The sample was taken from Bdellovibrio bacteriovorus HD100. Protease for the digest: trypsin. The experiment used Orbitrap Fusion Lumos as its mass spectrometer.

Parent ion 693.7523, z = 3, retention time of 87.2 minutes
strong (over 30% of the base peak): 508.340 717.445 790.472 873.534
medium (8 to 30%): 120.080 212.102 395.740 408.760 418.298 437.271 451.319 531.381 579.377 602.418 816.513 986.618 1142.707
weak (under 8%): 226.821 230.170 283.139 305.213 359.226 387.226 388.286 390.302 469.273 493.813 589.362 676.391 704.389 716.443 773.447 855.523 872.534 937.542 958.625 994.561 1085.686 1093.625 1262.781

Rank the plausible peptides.
(+304.21)-LIADVGIVGFPNAGK(+304.21) (0.99)

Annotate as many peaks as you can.
120.080 is immonium F; 212.102 is int. PN; 283.139 is int. PNA; 305.213 is intact tag; 387.226 is y5-NH3 2+; 390.302 is a1; 395.740 is y5 2+; 418.298 is b1; 451.319 is y1; 469.273 is y6 2+; 508.340 is y2; 531.381 is b2; 579.377 is y3; 602.418 is b3; 676.391 is y4-NH3; 717.445 is b4; 773.447 is y5-NH3; 790.472 is y5; 816.513 is b5; 855.523 is b6-H2O; 873.534 is b6; 937.542 is y6; 958.625 is a7; 986.618 is b7; 994.561 is y7; 1085.686 is b8; 1093.625 is y8; 1142.707 is b9

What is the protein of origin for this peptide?
GTPase Obg (obg, Q6MGS5), residues 156 to 170.

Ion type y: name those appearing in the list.
y1, y2, y3, y5, y6, y7 and y8.

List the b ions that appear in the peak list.
b1, b2, b3, b4, b5, b6, b7, b8 and b9.